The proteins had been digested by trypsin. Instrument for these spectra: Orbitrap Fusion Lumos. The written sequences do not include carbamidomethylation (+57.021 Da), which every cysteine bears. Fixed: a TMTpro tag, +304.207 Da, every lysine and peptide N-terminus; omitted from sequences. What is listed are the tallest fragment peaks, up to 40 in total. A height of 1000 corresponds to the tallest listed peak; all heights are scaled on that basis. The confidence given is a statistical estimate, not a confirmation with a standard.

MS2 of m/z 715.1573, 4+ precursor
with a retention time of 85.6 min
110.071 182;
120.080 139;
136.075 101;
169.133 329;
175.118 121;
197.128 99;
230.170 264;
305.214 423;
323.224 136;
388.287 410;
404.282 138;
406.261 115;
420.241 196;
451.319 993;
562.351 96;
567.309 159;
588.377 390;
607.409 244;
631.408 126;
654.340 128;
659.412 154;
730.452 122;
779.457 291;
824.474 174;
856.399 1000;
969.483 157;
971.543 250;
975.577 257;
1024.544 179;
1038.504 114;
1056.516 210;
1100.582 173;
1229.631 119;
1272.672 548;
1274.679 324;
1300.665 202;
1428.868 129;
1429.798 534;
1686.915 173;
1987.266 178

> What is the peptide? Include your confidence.
DFSSDLSPTKPVPVGDGVK (confident, 99%)

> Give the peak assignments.
856.399 is b5; 451.319 is y1; 305.214 is intact tag; 169.133 is int PV-CO; 779.457 is y5; 975.577 is y7; 607.409 is y3; 1056.516 is b7; 420.241 is b1; 1686.915 is b10; 567.309 is b2; 969.483 is b6; 120.080 is imm(F); 654.340 is b3; 631.408 is int PTK; 1038.504 is b7-H2O; 197.128 is int PV